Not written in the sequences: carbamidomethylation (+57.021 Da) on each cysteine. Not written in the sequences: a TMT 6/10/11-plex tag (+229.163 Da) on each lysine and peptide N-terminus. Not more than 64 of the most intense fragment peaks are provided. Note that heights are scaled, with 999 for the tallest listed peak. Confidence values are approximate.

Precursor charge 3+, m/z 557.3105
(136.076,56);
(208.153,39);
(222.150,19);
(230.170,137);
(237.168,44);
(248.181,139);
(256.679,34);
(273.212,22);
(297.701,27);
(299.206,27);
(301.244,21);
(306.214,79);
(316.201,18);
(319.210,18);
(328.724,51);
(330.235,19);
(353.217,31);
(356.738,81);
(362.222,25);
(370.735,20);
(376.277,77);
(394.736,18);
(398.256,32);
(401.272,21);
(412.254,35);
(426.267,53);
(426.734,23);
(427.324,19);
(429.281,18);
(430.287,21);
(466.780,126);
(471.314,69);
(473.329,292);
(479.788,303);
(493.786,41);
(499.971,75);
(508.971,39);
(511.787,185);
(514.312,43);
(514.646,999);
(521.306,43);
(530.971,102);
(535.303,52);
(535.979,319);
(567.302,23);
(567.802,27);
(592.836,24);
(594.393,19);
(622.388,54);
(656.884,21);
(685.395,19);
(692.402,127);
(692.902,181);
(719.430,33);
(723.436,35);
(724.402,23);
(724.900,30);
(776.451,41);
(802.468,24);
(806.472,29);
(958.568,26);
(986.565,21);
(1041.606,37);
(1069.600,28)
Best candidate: GRPVTM(+15.99)YM(+15.99)PK - 90%
Chemical formula: C68[13C]8H126N16[15N]2O19S2 | Calculated monoisotopic mass: 1668.9097 Da | From protein: Echinoderm microtubule-associated protein-like 1 (Eml1, Q4V8C3) | Observed mass: 1668.910 Da | Order not shown by the fragments: G1-R2, P3-T5, M6-M8
Peak labels: y1 = 376.28, y2 = 473.33, y2++ = 237.17, b2++ = 222.15, b5++ = 370.74, y4-CH4SO = 719.43, b2-NH3 = 426.27, b4-NH3 = 622.39, b5-NH3 = 723.44, b5-NH3++ = 362.22, b7-CH4SO = 986.57, precursor-CH4SO+++ = 535.98, Imm-Y = 136.08, intact tag = 230.17

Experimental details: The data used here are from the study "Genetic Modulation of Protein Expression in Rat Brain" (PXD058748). Origin (species): Rattus norvegicus. Recorded for this sample: material: whole brain. The sample was digested using trypsin. Fragmentation: HCD; instrument: Orbitrap Fusion.